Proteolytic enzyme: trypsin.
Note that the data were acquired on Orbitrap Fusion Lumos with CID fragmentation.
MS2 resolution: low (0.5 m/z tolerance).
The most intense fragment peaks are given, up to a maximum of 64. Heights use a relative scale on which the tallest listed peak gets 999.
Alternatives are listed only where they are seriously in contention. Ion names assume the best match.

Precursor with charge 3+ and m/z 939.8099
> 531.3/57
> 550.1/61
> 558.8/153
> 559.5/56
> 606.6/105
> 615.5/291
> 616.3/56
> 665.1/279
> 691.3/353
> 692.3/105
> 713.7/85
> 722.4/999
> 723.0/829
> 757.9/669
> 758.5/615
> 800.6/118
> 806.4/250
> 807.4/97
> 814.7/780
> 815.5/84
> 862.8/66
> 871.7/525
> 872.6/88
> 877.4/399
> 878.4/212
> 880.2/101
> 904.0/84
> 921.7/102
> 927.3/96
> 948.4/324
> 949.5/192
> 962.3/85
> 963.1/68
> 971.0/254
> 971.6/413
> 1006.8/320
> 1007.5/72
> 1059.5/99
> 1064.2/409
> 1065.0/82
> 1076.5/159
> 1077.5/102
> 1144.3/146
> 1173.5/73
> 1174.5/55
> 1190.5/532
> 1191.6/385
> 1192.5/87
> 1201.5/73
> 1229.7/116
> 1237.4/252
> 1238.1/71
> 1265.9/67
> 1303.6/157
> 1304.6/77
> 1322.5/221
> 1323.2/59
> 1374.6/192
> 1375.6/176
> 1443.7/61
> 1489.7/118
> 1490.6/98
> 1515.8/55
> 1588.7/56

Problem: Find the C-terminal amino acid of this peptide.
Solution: That is arginine (R).

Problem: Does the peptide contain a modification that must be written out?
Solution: Yes. Present: a TMT 6/10/11-plex tag on the N-terminus and carbamidomethylation on C19.

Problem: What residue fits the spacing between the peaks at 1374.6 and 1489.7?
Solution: They sit 115.1 apart, and that matches aspartate (D) (residue mass 115.0).

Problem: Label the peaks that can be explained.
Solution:
* 722.4 = b11^2+
* 814.7 = b13^2+
* 757.9 = b12^2+
* 1190.5 = y10
* 871.7 = b14^2+
* 1064.2 = b18^2+
* 877.4 = y7
* 1191.6 = y10 M+1
* 691.3 = y5
* 948.4 = y8
* 1006.8 = b17^2+
* 615.5 = b9^2+
* 665.1 = b10^2+
* 971.0 = b16^2+
* 1237.4 = b20^2+
* 806.4 = y6
* 1322.5 = b22^2+
* 878.4 = y7 M+1
* 949.5 = y8 M+1
* 1374.6 = y12
* 1375.6 = y12 M+1
* 1076.5 = y9
* 1303.6 = y11
* 558.8 = b8^2+
* 1144.3 = b19^2+
* 1489.7 = y13
* 1229.7 = b9
* 692.3 = y5 M+1
* 921.7 = y17-H2O^2+
* 1077.5 = y9 M+1
* 1059.5 = y9-NH3
* 1490.6 = y13 M+1
* 807.4 = y6 M+1
* 1304.6 = y11 M+1
* 1173.5 = y10-NH3
* 1265.9 = b21^2+
* 1443.7 = b11
* 531.3 = y4
* 1588.7 = y14
* 1174.5 = y10-NH3 M+1

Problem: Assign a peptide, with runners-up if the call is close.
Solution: [TMT6plex]-ERESLNASIVDAINQAADC[Carbamidomethyl]WGIR
Probability: 0.99

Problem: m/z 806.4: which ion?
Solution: m/z 806.4 is assigned as y6, that is, the last 6 residues (DCWGIR), charge 1+.

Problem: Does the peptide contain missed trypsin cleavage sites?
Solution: Count: 1. Location: after R2.